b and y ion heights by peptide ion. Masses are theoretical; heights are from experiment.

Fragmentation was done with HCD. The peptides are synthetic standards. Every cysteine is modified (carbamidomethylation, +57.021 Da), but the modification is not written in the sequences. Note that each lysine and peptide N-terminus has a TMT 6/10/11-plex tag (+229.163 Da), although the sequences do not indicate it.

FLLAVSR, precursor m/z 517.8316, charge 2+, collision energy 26
175.119 92 y1
262.151 15 y2
377.239 40 b1
432.257 14 y4
490.323 25 b2
545.341 16 y5
603.407 28 b3
658.425 36 y6
674.444 85 b4
773.512 100 b5
860.544 72 b6

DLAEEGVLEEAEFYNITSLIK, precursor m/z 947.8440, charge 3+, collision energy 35
345.197 4 b1
376.276 84 y1
458.281 6 b2
489.360 63 y2
602.444 19 y3
658.361 19 b4
689.476 30 y4
787.404 19 b5
790.524 62 y5
844.425 46 b6
903.608 13 y6
943.493 100 b7
1017.651 20 y7
1056.578 43 b8
1180.714 15 y8
1185.620 29 b9
1314.663 19 b10
1327.782 6 y9
1385.700 13 b11
1456.825 3 y10
1514.742 24 b12
1661.811 6 b13

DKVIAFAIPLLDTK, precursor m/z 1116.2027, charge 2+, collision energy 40
345.197 13 b1
376.276 32 y1
477.323 100 y2
592.350 22 y3
602.379 23 b7²⁺
658.921 10 b8²⁺
659.403 4 y10²⁺
702.455 54 b2
705.434 12 y4
801.523 58 b3
818.518 5 y5
914.608 50 b4
915.571 91 y6
944.108 4 y13²⁺
985.645 57 b5
1099.692 9 y8
1132.713 65 b6
1203.750 71 b7
1246.761 4 y9
1316.834 26 b8

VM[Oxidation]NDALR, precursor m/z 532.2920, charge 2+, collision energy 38
175.119 75 y1
329.239 17 b1
359.240 100 y3
705.344 25 b4
776.381 17 b5

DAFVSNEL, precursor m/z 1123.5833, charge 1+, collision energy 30
345.197 29 b1
416.234 36 b2
462.219 1 y4
563.303 97 b3
662.371 100 b4
749.403 35 b5
863.446 25 b6
992.489 53 b7

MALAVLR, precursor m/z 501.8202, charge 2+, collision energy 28
175.119 90 y1
361.211 21 b1
432.248 14 b2
458.309 9 y4
545.332 16 b3
571.393 11 y5
616.369 57 b4
642.430 22 y6
715.437 100 b5
828.521 50 b6

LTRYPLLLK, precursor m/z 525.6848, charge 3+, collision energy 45
300.705 56 b3²⁺
343.254 36 b1
376.276 100 y1
382.237 5 b4²⁺
430.763 10 b5²⁺
444.302 22 b2
487.305 23 b6²⁺
489.360 85 y2
543.847 12 b7²⁺
566.376 2 y7²⁺
600.403 10 b3
602.444 56 y3
616.900 3 y8²⁺
715.528 21 y4
763.466 3 b4
812.581 30 y5
973.603 10 b6
975.644 6 y6
1086.687 7 b7

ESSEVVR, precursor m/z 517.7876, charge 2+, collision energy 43
175.119 79 y1
274.187 6 y2
359.213 15 b1
373.256 14 y3
446.245 7 b2
533.277 16 b3
662.319 100 b4
676.362 22 y6
761.388 36 b5
860.456 13 b6

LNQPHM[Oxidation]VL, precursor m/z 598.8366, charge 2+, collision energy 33
231.170 1 y2
343.254 3 b1
378.206 6 y3
410.237 100 b5²⁺
457.297 6 b2
483.755 97 b6²⁺
515.265 2 y4
533.289 28 b7²⁺
585.356 33 b3
612.317 4 y5
682.409 2 b4
819.467 10 b5

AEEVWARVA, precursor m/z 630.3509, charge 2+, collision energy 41
189.123 7 y2
301.207 14 b1
345.224 8 y3
416.262 7 y4
430.250 21 b2
536.293 27 b7²⁺
559.292 89 b3
585.827 2 b8²⁺
602.341 11 y5
658.361 100 b4
701.409 23 y6
830.452 18 y7
844.440 28 b5
915.477 16 b6
959.495 13 y8

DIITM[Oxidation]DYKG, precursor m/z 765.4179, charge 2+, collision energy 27
345.197 56 b1
433.297 9 y2
458.281 40 b2
571.365 47 b3
596.361 100 y3
672.413 16 b4
711.387 20 y4
727.902 37 b8²⁺
858.423 7 y5
934.475 46 b6
959.471 22 y6
1072.555 15 y7
1185.639 14 y8

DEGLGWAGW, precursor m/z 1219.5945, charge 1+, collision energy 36
205.097 2 y1
262.119 2 y2
345.197 41 b1
474.240 39 b2
531.261 68 b3
644.345 49 b4
701.367 100 b5
887.446 31 b6
958.483 15 b7
1015.505 7 b8

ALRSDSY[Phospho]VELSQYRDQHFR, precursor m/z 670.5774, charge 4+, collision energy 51
175.119 100 y1
285.700 22 b3²⁺
301.207 73 b1
322.187 28 y2
329.216 5 b4²⁺
386.729 84 b5²⁺
414.291 52 b2
430.245 30 b6²⁺
459.246 13 y3
551.760 28 b7²⁺
587.305 60 y4
601.294 11 b8²⁺
618.797 5 y9²⁺
665.816 12 b9²⁺
702.332 15 y5
772.451 5 b5